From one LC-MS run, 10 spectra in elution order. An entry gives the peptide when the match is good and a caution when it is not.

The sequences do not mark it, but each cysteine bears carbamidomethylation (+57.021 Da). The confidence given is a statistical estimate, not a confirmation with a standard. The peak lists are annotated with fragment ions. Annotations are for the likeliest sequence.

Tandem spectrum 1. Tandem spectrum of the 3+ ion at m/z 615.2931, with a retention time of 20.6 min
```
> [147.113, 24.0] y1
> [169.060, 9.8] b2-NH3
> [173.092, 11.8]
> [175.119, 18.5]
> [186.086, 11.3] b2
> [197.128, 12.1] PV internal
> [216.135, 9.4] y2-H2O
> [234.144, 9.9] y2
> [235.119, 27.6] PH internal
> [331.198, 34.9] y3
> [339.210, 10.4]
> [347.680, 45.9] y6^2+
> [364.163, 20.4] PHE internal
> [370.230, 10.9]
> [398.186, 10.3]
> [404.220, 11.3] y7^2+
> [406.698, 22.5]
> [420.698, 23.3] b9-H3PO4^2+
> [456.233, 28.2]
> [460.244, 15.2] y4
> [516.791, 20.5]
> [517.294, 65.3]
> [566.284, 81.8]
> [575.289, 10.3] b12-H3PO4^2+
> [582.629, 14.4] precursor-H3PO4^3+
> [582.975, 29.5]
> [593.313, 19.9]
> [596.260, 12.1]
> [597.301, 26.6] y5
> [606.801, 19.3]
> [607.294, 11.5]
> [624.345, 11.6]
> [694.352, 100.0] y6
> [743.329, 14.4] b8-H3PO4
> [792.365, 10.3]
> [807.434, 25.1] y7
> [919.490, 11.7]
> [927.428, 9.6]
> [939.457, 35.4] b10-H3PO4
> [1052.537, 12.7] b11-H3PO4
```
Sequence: ANSKSEGS[+79.9663]PVLPHEPSK
Confidence: leaning
Could also be: ANS[+79.9663]KSEGSPVLPHEPSK - doubtful; ANSKS[+79.9663]EGSPVLPHEPSK - doubtful
Protein match: Traf2 and NCK-interacting protein kinase (Tnik, P83510)
Taxon: Mus musculus
Neutral mass: 1842.857 Da

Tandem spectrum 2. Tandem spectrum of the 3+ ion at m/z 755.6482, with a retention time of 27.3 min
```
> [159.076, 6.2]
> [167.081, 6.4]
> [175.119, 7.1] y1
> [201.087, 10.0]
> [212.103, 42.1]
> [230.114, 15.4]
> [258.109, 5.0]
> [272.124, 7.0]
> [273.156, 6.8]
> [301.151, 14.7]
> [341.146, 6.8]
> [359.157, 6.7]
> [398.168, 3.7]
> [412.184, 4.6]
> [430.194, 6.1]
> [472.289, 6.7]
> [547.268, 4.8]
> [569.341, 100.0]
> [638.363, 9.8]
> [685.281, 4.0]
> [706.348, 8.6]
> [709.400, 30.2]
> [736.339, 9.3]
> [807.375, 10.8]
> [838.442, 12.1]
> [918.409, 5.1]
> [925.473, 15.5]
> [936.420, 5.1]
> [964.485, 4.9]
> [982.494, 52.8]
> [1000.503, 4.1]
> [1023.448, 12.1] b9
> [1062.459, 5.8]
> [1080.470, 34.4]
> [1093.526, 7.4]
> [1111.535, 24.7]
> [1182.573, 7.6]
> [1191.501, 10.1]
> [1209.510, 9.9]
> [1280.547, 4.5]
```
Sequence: RASYDSVEDSSESENS[+79.9663]PVAR
Confidence: doubtful
Could also be: RASYDSVEDSSES[+79.9663]ENSPVAR - doubtful; RASYDSVEDS[+79.9663]SESENSPVAR - doubtful; RASYDSVEDSS[+79.9663]ESENSPVAR - doubtful
Neutral mass: 2263.923 Da

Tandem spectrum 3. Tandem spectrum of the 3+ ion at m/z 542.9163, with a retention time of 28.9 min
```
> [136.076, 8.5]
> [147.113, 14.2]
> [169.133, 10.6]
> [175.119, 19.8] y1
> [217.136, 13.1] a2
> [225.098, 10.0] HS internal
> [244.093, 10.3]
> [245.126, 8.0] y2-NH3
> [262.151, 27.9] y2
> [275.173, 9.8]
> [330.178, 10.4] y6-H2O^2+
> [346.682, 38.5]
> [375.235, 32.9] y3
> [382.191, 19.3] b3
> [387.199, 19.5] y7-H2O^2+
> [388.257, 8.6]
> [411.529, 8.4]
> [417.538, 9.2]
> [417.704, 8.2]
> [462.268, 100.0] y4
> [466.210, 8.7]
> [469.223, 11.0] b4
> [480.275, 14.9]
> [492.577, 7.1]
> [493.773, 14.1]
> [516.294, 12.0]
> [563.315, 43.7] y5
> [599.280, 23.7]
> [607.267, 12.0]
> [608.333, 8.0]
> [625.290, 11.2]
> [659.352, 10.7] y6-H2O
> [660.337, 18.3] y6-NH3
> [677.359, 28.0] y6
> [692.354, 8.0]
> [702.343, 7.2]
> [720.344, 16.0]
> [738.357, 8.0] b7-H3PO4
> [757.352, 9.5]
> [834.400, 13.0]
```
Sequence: LMHSSS[+79.9663]LNNTSISR
Confidence: leaning
Could also be: LMHSS[+79.9663]SLNNTSISR - doubtful
Protein match: Phosphodiesterase (Pde4b, B1AWC9)
Taxon: Mus musculus
Neutral mass: 1625.727 Da

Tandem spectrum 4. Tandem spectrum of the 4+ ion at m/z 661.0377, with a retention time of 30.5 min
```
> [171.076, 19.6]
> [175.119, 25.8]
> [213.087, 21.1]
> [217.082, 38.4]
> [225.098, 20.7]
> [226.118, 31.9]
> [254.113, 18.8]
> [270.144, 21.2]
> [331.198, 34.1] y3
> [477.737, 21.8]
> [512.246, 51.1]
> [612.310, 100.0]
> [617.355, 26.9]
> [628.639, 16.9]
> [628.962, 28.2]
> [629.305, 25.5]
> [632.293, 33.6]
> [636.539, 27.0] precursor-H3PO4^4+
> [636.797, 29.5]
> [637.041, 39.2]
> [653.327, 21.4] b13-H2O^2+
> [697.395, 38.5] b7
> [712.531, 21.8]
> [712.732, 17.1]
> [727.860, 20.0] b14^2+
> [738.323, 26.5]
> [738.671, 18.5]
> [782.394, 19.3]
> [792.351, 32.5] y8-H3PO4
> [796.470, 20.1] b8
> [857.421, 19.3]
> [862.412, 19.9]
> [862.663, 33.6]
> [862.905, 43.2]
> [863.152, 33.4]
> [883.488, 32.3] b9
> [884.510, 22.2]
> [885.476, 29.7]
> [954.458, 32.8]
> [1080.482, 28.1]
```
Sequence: AVGRLEAVSHTSDMHCGYGDS[+79.9663]PSK
Confidence: leaning
Could also be: AVGRLEAVSHTSDMHCGY[+79.9663]GDSPSK - doubtful
Protein match: Adenylyl cyclase-associated protein 1 (Cap1, P40124)
Taxon: Mus musculus
Neutral mass: 2640.122 Da

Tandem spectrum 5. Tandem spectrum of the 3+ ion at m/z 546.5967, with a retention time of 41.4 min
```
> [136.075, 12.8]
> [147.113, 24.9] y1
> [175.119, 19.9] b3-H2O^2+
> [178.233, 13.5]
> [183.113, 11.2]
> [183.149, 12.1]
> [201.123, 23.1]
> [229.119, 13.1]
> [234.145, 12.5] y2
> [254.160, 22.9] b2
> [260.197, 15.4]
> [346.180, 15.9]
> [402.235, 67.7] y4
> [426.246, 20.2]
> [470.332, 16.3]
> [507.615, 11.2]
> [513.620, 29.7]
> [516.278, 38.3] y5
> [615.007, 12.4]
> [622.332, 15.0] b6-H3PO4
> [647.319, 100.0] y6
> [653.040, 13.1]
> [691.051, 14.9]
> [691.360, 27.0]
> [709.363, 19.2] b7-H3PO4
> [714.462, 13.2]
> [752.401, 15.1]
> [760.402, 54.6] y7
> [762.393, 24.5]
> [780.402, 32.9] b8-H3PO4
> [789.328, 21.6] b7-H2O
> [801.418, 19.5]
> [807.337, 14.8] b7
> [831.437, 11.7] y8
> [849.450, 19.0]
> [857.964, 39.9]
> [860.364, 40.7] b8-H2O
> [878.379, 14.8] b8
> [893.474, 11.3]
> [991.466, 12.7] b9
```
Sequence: RPIS[+79.9663]ADSAIMNPASK
Confidence: confident
Could also be: nothing close
Modified residues: phosphorylation on S4
Elemental formula: C65H113N20O25PS
Calculated monoisotopic mass: 1636.7644 Da
Precursor mass error: +2.4 ppm
Neutral mass: 1636.768 Da

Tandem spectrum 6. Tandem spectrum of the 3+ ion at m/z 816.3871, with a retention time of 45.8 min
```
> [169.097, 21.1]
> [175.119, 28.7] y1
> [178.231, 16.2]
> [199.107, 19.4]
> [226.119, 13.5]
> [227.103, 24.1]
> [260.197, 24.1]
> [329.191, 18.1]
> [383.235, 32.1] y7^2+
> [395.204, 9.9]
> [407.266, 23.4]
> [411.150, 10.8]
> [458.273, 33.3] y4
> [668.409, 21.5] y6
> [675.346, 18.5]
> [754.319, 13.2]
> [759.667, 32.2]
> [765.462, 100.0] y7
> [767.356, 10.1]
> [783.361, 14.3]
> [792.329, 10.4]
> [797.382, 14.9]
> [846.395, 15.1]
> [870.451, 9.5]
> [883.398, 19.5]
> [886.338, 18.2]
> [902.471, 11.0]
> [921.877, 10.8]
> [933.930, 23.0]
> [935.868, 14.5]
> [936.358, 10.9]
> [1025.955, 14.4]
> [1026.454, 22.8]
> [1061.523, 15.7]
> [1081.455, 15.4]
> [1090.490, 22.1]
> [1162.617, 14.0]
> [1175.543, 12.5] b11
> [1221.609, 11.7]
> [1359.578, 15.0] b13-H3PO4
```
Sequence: AETTEKDAVTEDS[+79.9663]PQPPLPSVR
Confidence: fairly confident
Could also be: nothing close
Modified residues: phosphorylation on S13
Elemental formula: C100H164N27O42P
Calculated monoisotopic mass: 2446.1265 Da
Precursor mass error: +5.3 ppm
Neutral mass: 2446.139 Da

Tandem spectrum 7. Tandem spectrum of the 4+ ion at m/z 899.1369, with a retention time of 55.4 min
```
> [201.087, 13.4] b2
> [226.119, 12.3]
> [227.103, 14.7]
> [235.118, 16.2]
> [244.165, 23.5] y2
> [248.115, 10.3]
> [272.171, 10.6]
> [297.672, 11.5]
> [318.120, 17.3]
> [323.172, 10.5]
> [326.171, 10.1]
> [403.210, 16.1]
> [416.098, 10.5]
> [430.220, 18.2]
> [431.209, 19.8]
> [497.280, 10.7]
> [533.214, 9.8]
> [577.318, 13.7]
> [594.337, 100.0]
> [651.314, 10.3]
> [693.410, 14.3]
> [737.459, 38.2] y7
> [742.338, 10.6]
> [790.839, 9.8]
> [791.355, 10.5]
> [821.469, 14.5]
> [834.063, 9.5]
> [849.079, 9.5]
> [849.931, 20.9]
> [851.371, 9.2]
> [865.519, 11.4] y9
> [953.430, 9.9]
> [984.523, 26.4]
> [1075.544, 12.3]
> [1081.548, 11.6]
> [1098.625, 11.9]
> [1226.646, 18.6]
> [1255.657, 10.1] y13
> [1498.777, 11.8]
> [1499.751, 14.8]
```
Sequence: AEEAAS[+79.9663]ASADGDPSGEEEEPEVTSSDTGAPVSPLPK
Confidence: doubtful
Could also be: AEEAASAS[+79.9663]ADGDPSGEEEEPEVTSSDTGAPVSPLPK - doubtful; AEEAASASADGDPS[+79.9663]GEEEEPEVTSSDTGAPVSPLPK - doubtful
Neutral mass: 3592.518 Da

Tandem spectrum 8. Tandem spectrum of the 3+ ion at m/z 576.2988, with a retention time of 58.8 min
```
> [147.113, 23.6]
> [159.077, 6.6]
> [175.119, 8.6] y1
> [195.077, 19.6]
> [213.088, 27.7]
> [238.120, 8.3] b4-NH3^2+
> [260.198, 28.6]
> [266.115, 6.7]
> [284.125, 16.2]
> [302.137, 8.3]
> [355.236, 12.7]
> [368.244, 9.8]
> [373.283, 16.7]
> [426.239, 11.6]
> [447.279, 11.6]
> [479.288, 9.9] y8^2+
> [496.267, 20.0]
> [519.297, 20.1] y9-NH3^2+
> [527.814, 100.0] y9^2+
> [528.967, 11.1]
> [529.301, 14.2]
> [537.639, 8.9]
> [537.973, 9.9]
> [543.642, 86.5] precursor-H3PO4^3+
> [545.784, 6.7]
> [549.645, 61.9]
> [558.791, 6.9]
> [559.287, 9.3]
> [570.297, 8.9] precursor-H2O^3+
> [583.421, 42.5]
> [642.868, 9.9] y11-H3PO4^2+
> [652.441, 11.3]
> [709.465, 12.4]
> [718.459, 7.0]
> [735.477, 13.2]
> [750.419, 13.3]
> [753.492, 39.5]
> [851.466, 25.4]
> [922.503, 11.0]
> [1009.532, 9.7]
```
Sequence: TSRFT[+79.9663]PPAFIRPTR
Confidence: leaning
Could also be: TS[+79.9663]RFTPPAFIRPTR - doubtful
Protein match: PHD finger protein 24 (Phf24, Q80TL4)
Taxon: Mus musculus
Neutral mass: 1725.875 Da

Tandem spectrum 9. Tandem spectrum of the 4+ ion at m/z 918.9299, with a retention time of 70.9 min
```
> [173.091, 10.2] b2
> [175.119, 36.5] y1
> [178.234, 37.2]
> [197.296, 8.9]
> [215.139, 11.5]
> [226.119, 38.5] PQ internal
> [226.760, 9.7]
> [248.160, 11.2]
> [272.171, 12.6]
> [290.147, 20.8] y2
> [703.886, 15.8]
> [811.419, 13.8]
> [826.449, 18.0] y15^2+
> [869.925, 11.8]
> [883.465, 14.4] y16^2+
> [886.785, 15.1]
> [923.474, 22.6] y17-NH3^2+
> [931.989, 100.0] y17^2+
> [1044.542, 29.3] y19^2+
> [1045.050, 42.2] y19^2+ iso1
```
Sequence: TAST[+79.9663]PT[+79.9663]PPQTGGSLEPQPNGESPQVAVIIRPDDR
Confidence: doubtful
Could also be: TAST[+79.9663]PTPPQTGGS[+79.9663]LEPQPNGESPQVAVIIRPDDR - doubtful; TAS[+79.9663]T[+79.9663]PTPPQTGGSLEPQPNGESPQVAVIIRPDDR - doubtful; TASTPT[+79.9663]PPQTGGS[+79.9663]LEPQPNGESPQVAVIIRPDDR - doubtful
Neutral mass: 3671.690 Da

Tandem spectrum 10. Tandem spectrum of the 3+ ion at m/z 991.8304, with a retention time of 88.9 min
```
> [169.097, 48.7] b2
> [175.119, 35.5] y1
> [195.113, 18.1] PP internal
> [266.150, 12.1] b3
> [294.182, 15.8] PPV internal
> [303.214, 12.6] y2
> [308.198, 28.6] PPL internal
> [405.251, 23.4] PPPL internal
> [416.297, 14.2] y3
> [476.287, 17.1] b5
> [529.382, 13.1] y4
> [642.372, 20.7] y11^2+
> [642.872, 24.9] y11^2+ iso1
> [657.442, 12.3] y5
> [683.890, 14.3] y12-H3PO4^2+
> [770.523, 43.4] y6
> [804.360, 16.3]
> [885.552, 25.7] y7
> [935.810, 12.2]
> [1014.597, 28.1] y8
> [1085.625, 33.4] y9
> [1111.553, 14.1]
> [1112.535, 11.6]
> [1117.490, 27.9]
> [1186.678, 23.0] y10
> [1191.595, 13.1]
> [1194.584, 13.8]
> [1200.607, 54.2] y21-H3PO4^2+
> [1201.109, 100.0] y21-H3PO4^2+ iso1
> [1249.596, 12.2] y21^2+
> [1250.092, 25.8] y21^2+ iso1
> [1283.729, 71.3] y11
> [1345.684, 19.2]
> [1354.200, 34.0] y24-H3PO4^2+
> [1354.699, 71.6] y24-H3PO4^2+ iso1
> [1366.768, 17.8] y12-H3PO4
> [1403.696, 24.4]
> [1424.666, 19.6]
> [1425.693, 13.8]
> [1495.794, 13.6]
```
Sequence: APPPLPPVYSMETET[+79.9663]PTAEDIQLLKR
Confidence: confident
Could also be: nothing close
Modified residues: phosphorylation on T15
Elemental formula: C130H210N31O44PS
Calculated monoisotopic mass: 2972.4606 Da
Precursor mass error: +2.9 ppm
Protein match: Serine/threonine-protein phosphatase 2A 56 kDa regulatory subunit (Ppp2r5d, Q7TNL5)
Taxon: Mus musculus
Neutral mass: 2972.469 Da

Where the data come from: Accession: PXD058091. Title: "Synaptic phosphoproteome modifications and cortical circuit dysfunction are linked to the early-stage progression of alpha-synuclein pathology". Sample species: Mus musculus. Recorded for this sample: strain: C57; material: sensorimotor cortex homogenate; treatment: alpha-synuclein preformed fibrils; time: 3 months post-injection; extract: phosphopeptide enrichment (PolyMAC). Digestion was done with trypsin. Instrument used: Orbitrap Fusion Lumos. Fragmentation used: HCD.